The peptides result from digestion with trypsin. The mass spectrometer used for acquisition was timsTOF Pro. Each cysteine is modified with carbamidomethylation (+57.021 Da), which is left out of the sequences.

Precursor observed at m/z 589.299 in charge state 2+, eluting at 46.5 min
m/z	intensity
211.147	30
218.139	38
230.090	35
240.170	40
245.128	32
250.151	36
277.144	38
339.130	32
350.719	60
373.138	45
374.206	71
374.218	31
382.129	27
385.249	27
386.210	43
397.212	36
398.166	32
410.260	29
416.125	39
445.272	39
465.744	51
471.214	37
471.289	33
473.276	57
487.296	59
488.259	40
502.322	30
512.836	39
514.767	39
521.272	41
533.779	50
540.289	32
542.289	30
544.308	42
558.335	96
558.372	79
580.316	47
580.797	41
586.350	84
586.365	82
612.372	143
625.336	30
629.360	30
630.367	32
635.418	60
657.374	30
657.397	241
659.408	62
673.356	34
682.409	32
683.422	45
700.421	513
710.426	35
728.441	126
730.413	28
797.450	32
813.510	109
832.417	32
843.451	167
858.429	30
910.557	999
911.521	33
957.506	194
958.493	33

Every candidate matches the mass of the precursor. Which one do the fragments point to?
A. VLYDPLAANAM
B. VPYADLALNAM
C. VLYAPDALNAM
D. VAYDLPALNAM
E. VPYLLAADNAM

Option: E; peptide: VPYLLAADNAM. Number of matched b and y ions: 2 for A, 2 for B, 3 for C, 2 for D and 6 for E.

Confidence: confident, 98%
Fragment ions: 473.276 b4; 580.797 parent-NH3 2+; 586.365 b5; 657.397 b6; 710.426 b7-H2O; 728.441 b7; 843.451 b8; 957.506 b9